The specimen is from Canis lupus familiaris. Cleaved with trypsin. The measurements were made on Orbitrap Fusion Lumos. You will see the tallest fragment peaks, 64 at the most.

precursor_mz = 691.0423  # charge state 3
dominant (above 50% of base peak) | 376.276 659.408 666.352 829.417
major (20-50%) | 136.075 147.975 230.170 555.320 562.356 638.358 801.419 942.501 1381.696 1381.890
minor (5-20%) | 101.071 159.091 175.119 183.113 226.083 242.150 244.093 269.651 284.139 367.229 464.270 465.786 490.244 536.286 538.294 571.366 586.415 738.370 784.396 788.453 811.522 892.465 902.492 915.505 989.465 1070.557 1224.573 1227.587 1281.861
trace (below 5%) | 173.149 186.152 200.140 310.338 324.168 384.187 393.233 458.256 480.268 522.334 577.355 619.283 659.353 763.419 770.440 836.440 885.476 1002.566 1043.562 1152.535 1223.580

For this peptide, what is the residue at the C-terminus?
Lysine, K.

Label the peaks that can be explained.
101.071,immonium Q
136.075,immonium Y
159.091,immonium W
226.083,NE-H2O internal
230.170,intact tag
242.150,IQ internal
244.093,NE internal
269.651,b3^2+
284.139,PW internal
367.229,b1
376.276,y1
538.294,b3
562.356,y2
638.358,a4
659.408,y3
666.352,b4
770.440,y4-H2O
788.453,y4
801.419,a5
829.417,b5
902.492,y5
942.501,b6
1070.557,b7

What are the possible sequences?
[+229.1629]-HGNQYIQVNEPWK[+229.1629]
Assignment confidence: very high

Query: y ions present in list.
y1, y2, y3, y4 and y5.

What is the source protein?
Methionine--tRNA ligase, cytoplasmic (MARS1, A0A8C0MJ30), residues 714 to 726.

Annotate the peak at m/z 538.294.
The identity of the m/z 538.294 peak is b3: the first 3 residues (HGN), charge 1+.